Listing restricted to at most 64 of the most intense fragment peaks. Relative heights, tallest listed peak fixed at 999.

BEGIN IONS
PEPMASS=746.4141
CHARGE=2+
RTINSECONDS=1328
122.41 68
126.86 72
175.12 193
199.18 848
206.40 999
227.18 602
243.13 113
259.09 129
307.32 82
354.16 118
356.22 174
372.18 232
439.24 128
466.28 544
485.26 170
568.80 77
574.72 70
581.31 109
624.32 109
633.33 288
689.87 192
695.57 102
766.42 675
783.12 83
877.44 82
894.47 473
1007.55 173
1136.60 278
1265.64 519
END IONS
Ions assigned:
175.12,y1
466.28,y3
581.31,y4
766.42,y6
894.47,y7
1007.55,y8
1136.60,y9
568.80,y9^2
1265.64,y10
633.33,y10^2
689.87,y11^2
227.18,b2
356.22,b3
485.26,b4
877.44,y7-17
624.32,y10-18^2
199.18,a2
243.13,internal LE
259.09,internal EE
372.18,internal LEE
Best match: ILEELQGKDKYR - very high
Modifications: none | Molecular formula: C66H110N18O21 | Calculated monoisotopic mass: 1490.8093 Da | Precursor error: +2.9 ppm | Matched intensity: 78% | Protein match: DUF655 domain-containing protein (PFDSM3638_09365, A0A5C0XXH2) | Measured neutral mass: 1490.814 Da

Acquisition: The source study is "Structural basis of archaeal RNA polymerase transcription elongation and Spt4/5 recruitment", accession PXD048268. The sample was obtained from Pyrococcus furiosus. Structure-function study of archaeal RNA polymerase and Spt4/5 in Pyrococcus furiosus. Affinity purification-mass spectrometry compared His-tagged RNA polymerase (rpoD-tagged strain) pulldowns with a His-tag-only control strain to identify interacting proteins, four replicates each. The sample: material: His-tag affinity eluate from cell lysate; genotype: His-tagged rpoD (RNA polymerase subunit D); treatment: pulldown bait: His-tagged RNA polymerase; time: 12 hours growth; medium: half-strength SME with yeast extract, peptone, pyruvate; setting: 95 °C, anaerobic. The protease here was trypsin. Which instrument? Q Exactive HF.